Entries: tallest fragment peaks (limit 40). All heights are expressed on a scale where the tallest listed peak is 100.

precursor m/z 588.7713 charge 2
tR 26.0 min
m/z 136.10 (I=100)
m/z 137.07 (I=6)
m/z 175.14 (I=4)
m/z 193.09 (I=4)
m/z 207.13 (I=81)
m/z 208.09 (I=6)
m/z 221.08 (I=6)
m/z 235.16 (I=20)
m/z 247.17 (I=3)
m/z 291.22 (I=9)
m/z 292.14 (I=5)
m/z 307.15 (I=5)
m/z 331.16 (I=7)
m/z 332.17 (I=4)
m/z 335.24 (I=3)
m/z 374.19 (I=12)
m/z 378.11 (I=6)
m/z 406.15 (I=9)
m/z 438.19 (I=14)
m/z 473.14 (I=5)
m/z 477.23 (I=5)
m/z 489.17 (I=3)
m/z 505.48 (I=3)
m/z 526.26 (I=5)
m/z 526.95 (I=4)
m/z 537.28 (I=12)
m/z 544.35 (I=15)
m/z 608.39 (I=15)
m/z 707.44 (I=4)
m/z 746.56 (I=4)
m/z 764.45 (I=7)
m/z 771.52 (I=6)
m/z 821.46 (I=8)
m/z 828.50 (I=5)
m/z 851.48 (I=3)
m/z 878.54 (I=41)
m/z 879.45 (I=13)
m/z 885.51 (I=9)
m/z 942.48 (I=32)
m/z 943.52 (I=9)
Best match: AYGGGYAVM(ox)GSK
ID confidence: 99%
Next best: nothing close
Molecular formula: C51H77N13O17S
Monoisotopic mass: 1175.5281 Da
Precursor mass error: -0.1 ppm
Bonds covered: 8 of 11
Measured neutral mass: 1175.528 Da
Residues the ladder does not order: A1-Y2, G10-K12
Fragment matches: 291.22 = y3 | 438.19 = y4 | 537.28 = y5 | 608.39 = y6 | 771.52 = y7 | 828.50 = y8 | 885.51 = y9 | 942.48 = y10 | 235.16 = b2 | 292.14 = b3 | 406.15 = b5 | 544.35 = y11-H2O^2 | 331.16 = b4-H2O | 207.13 = a2 | 136.10 = immonium Y

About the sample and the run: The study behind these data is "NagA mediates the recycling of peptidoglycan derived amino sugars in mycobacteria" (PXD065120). Sample organism: Mycolicibacterium smegmatis. Recorded for this sample: material: whole cells; medium: Middlebrook 7H9; time: mid-exponential phase (OD600 0.8); genotype: wild type. The proteins had been digested by trypsin. Instrument for these spectra: Orbitrap Fusion. Fragment tolerance: 0.5 m/z.